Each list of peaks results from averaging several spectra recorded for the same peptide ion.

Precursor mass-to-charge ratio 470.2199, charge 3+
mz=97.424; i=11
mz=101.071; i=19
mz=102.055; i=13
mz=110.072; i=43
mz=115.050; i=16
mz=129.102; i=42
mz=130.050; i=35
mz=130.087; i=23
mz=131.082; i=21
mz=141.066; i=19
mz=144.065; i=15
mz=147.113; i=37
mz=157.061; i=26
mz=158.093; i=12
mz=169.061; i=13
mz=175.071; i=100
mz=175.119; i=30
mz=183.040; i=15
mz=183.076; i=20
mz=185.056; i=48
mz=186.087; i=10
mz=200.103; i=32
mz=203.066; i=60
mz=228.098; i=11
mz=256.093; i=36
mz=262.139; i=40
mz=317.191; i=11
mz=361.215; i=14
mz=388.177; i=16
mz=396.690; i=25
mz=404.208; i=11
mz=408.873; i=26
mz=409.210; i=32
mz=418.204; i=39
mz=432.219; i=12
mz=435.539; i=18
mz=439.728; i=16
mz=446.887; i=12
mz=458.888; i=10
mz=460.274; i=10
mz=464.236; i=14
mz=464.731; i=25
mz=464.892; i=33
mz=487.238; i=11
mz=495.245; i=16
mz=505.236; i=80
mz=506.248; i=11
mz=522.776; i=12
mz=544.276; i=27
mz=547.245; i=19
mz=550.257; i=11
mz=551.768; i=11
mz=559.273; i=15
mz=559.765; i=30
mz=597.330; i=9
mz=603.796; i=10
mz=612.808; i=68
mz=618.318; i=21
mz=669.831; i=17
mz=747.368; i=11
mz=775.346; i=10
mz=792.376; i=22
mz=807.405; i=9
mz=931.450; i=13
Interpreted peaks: [(147.113, "y1"), (262.139, "y2"), (807.405, "y7"), (404.208, "y7^2"), (439.728, "y8^2"), (603.796, "y11^2"), (203.066, "b2"), (129.102, "y1-18"), (130.087, "y1-17"), (495.245, "y9-18^2"), (559.273, "y10-18^2"), (559.765, "y10-17^2"), (185.056, "b2-18"), (256.093, "b3-18"), (175.071, "a2"), (101.071, "immonium Q"), (102.055, "immonium E"), (110.072, "immonium H")]
Peptide: DSAQEAGHHV(ox)VDK
Match probability: 99%
Molecular formula: C57H89N19O23
Monoisotopic mass: 1407.6379 Da
Matched intensity: 38%
Bonds covered: 5 of 12
Organism: Escherichia coli

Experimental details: organism=Escherichia coli. Fragmentation was carried out by HCD.